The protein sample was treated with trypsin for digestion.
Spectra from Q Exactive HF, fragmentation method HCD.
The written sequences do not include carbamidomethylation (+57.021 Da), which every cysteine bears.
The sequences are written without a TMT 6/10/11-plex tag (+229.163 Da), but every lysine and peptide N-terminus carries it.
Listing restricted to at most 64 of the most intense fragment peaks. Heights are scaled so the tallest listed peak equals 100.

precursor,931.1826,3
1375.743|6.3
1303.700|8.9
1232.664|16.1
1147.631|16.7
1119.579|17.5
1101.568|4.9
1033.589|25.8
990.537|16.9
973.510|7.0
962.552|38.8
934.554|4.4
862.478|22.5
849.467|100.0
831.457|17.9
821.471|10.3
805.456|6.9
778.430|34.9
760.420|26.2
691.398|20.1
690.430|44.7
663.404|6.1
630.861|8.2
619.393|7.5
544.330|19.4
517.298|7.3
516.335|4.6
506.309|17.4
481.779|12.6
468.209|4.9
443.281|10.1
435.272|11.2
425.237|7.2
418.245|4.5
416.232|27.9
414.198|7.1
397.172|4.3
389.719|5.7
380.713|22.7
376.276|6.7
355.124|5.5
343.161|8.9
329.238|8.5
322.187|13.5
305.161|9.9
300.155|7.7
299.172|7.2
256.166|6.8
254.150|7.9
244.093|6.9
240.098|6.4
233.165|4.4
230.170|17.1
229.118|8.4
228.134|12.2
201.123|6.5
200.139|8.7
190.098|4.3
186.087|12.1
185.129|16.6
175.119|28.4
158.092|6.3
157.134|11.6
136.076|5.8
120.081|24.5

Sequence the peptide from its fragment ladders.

At charge 3+, a precursor m/z of 931.1826 gives a neutral mass of 2790.526 Da.

y series, C-terminal end first, starting from the mass of water plus a proton (19.018):
y1 175.119: +156.101 = R
y2 322.187: +147.068 = F
y3 435.272: +113.085 = L/I
y4 506.309: +71.037 = A
y5 619.393: +113.084 = L/I
y6 690.430: +71.037 = A
y7 805.456: +115.026 = D
y8 862.478: +57.022 = G
y9 990.537: +128.059 = Q
y10 1119.579: +129.042 = E
y11 1232.664: +113.085 = L/I
y12 1303.700: +71.036 = A
From: last y ion; to: whole peptide (MH+); difference: 1487.83 = residues not identified by this step

Beginning at a proton (1.007), read the b ions from the N-terminus:
b1 329.238: +328.231 = V with the terminal +229.16
b2 443.281: +114.043 = N
b3 544.330: +101.049 = T
b4 691.398: +147.068 = F
b5 778.430: +87.032 = S
b6 849.467: +71.037 = A
b7 962.552: +113.085 = L/I
b8 1033.589: +71.037 = A
b9 1147.631: +114.042 = N
b11 1375.743: +228.112 = possibly D + L/I, or E + V, or M + P (order not shown)

Across the two ladders, b 1375.743 to the complement of y 1303.700: 113.10 = L/I

Putting the steps together: VNTFSALAN{228.112}LALEQGDALALFR. This is not a full sequence. I and L are not distinguished.

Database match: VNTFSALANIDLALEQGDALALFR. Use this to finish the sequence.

ID weighs 228.111, for the gap of 228.112.
Whole peptide: calculated 2790.512 Da, measured 2790.526.

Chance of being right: 99%
Assignments: 175.119: y1 +R, 322.187: y2 +F, 435.272: y3 +L, 506.309: y4 +A, 619.393: y5 +L, 690.430: y6 +A, 805.456: y7 +D, 862.478: y8 +G, 990.537: y9 +Q, 1119.579: y10 +E, 1232.664: y11 +L, 1303.700: y12 +A, 329.238: b1 +V, 443.281: b2 +N, 544.330: b3 +T, 691.398: b4 +F, 778.430: b5 +S, 849.467: b6 +A, 962.552: b7 +L, 1033.589: b8 +A, 1147.631: b9 +N, 1375.743: b11 +ID, 158.092: y1-NH3, 305.161: y2-NH3, 418.245: y3-NH3, 973.510: y9-NH3, 1101.568: y10-H2O, 760.420: b5-H2O, 831.457: b6-H2O, 516.335: a3, 663.404: a4, 821.471: a6, 934.554: a7, 157.134: int(AL-CO), 185.129: int(AL), 186.087: int(AN), 200.139: int(NI-CO), 201.123: int(ID-CO), 228.134: int(NI), 229.118: int(ID), 244.093: int(GDA), 256.166: int(ALA), 299.172: int(LAN), 300.155: int(DLA), 343.161: int(NID), 414.198: int(ANID), 120.081: immonium F, 230.170: cleaved tag